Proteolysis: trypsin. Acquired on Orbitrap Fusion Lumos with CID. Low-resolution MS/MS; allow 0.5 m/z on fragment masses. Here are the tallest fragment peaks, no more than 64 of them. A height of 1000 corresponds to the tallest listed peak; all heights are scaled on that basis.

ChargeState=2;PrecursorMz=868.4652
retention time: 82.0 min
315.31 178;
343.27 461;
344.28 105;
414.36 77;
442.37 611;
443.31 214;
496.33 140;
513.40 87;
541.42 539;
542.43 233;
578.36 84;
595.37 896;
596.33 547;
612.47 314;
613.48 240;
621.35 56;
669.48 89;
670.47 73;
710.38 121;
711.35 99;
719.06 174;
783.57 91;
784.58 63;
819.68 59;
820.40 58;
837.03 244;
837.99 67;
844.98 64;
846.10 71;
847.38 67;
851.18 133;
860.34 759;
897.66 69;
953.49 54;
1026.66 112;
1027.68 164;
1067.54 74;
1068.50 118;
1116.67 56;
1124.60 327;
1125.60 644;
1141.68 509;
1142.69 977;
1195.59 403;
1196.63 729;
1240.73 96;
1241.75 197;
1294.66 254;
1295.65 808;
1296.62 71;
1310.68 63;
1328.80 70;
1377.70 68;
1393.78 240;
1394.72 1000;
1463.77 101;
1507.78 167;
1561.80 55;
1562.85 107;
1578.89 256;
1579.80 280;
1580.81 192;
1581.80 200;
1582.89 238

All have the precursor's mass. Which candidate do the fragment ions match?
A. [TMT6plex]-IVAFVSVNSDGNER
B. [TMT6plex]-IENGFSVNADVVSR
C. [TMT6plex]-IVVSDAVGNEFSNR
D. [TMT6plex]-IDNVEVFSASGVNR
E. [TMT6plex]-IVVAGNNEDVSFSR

[TMT6plex]-IVVAGNNEDVSFSR, option E. Matching the b and y ions to the spectrum gives 8 for A, 3 for B, 7 for C, 4 for D and 20 for E.

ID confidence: very strong
Annotation: 315.31 (a(1)) | 343.27 (b(1)) | 414.36 (a(2)) | 442.37 (b(2)) | 443.31 (b(2) 13C) | 496.33 (y(4)) | 513.40 (a(3)) | 541.42 (b(3)) | 542.43 (b(3) 13C) | 578.36 (y(5)-NH3) | 595.37 (y(5)) | 612.47 (b(4)) | 669.48 (b(5)) | 710.38 (y(6)) | 783.57 (b(6)) | 860.34 (prec-NH3(2+)) | 897.66 (b(7)) | 953.49 (y(8)) | 1026.66 (b(8)) | 1067.54 (y(9)) | 1124.60 (y(10)) | 1141.68 (b(9)) | 1195.59 (y(11)) | 1240.73 (b(10)) | 1294.66 (y(12)) | 1310.68 (b(11)-NH3) | 1393.78 (y(13)) | 1561.80 (b(13))